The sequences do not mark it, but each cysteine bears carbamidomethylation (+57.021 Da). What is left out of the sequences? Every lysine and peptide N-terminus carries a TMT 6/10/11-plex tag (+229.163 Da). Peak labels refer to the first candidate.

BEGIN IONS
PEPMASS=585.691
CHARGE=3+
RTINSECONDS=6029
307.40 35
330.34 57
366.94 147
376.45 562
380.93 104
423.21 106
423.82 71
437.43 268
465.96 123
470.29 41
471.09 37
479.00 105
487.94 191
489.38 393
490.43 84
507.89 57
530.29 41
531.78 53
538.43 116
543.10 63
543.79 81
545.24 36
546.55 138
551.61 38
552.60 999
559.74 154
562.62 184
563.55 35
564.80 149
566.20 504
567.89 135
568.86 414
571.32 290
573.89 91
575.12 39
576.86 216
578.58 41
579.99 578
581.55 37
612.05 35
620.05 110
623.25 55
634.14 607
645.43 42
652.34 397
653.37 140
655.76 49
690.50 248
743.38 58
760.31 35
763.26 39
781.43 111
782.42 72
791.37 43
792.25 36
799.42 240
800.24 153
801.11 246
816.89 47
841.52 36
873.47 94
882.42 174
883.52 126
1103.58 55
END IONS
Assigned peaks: 376.45 (y1 +K), 489.38 (y2 +I), 652.34 (y3 +Y), 781.43 (y4 +E), 882.42 (y5 +T), 307.40 (b3++ +RLN), 760.31 (b4 +F), 380.93 (b4++), 873.47 (b5 +I), 437.43 (b5++), 487.94 (b6++ +T), 1103.58 (b7 +E), 552.60 (b7++), 634.14 (b8++ +Y), 690.50 (b9++ +I), 620.05 (y8-H2O++), 743.38 (b4-NH3), 479.00 (b6-H2O++), 579.99 (p-H2O+++), 490.43 (y2 iso1), 653.37 (y3 iso1), 782.42 (y4 iso1), 883.52 (y5 iso1)
Candidate: RLNFITEYIK
Conf.: 99%
Modified residues: only the fixed ones
Chemical formula: C77[13C]8H137N17[15N]2O20
Theoretical neutral mass: 1754.0496 Da
Intensity explained: 55%
Bonds covered: 7 of 9
Source protein: LIM domain kinase 1 (Limk1, P53668)
Protein positions: 408-417

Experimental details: This one is from Mus musculus. Digestion enzyme: trypsin. Dissociation method: CID. Fragment m/z values are accurate only to about 0.5.